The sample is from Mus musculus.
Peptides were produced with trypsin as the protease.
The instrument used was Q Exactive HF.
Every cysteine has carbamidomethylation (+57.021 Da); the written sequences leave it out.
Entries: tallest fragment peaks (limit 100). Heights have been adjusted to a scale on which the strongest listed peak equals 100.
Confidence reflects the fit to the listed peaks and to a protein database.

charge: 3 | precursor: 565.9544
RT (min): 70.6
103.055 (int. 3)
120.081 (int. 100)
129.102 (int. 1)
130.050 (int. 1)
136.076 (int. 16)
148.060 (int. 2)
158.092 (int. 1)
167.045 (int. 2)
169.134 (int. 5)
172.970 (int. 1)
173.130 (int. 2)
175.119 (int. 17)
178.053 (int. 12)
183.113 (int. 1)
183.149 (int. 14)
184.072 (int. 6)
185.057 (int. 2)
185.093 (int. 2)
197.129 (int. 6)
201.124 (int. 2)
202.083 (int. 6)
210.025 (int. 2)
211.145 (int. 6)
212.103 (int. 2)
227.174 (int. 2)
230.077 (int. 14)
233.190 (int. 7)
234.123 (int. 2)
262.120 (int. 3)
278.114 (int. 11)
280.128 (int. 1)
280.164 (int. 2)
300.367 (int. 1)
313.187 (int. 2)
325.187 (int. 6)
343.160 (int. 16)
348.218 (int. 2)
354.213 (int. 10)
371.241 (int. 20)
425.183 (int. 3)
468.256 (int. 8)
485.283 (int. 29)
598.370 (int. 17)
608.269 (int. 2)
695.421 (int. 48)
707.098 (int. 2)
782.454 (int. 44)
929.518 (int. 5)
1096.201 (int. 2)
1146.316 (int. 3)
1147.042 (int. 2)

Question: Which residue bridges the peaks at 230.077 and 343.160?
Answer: The gap amounts to 113.083; the matching residue is leucine or isoleucine (L/I) at residue mass 113.084.

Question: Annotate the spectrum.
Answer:
ion	m/z
F immonium	120.08
Y immonium	136.08
y1-17	158.09
internal-PV-28	169.13
y1	175.12
internal-PL-28	183.15
internal-SP	185.09
internal-PV	197.13
a2	202.08
internal-PL	211.15
internal-NP	212.10
b2	230.08
internal-NF-28	234.12
internal-NF	262.12
internal-YN	278.11
internal-PLN	325.19
b3	343.16
y6(2+)	348.22
y3-17	354.21
y3	371.24
internal-YNF	425.18
y4-17	468.26
y4	485.28
y5	598.37
y6	695.42
y7	782.45
y8	929.52

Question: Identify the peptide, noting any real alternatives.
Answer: NDIYNFFSPLNPVR - near certain, 99%

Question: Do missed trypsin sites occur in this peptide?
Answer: No.

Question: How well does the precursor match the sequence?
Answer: The error is -0.2 ppm relative to the theoretical m/z of 565.9545.

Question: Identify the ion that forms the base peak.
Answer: The peak at m/z 120.081 belongs to F immonium, i.e. the immonium ion of phenylalanine.